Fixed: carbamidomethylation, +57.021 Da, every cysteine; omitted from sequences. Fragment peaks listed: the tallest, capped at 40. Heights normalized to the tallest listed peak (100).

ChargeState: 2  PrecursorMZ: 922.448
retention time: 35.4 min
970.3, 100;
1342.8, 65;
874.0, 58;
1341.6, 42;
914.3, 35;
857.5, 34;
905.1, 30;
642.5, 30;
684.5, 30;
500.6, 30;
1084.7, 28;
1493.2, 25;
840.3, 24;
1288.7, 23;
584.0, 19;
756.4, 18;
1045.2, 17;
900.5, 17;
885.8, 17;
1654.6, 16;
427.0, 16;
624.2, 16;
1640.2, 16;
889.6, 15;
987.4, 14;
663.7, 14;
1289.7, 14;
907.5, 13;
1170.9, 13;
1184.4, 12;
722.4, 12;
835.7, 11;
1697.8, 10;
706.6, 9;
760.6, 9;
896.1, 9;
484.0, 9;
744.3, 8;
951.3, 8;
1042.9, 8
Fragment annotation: y6 = 642.5; y7 +N = 756.4; y8 +T = 857.5; y9 +I = 970.3; y13 = 1342.8; y16²⁺ +IDV = 835.7; b10 = 987.4; b17 = 1697.8; y6-H2O = 624.2; y8-NH3 = 840.3; b12-H2O = 1184.4; parent-NH3²⁺ = 914.3
Match: SSIDVGDSIITNSGM[+15.9949]FGK (very high)
PTMs: oxidation on M15
Chemical formula: C77H126N20O30S
Matched intensity: 41%
Cleavages seen: 7 of 17
Measured neutral mass: 1842.881 Da
Order not fixed by the main ion series: I3-V5, G6-I9, S13-G17

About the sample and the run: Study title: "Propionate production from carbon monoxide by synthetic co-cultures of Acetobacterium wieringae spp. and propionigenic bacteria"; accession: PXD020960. Species listed for the study: Acetobacterium wieringae and Anaerotignum neopropionicum DSM 3847. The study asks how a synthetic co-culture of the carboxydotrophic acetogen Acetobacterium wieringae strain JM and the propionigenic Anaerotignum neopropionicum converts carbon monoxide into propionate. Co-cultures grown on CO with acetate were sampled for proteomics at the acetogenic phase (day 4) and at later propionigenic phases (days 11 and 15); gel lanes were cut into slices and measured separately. Experimental condition: strain: Acetobacterium wieringae strain JM + Anaerotignum neopropionicum DSM 3847; material: cell pellet; treatment: carbon monoxide with 20 mM acetate; medium: basal medium with 1 mM formate, 0.1 g/L yeast extract, 20 mM acetate, CO/N2/CO2 (50:30:20) headspace; time: day 15; extract: SDS lysate, in-gel trypsin digest; fraction: gel slice 4. Protein digestion was performed with trypsin. Measured on LTQ Orbitrap (CID). Fragment m/z values are accurate only to about 0.5.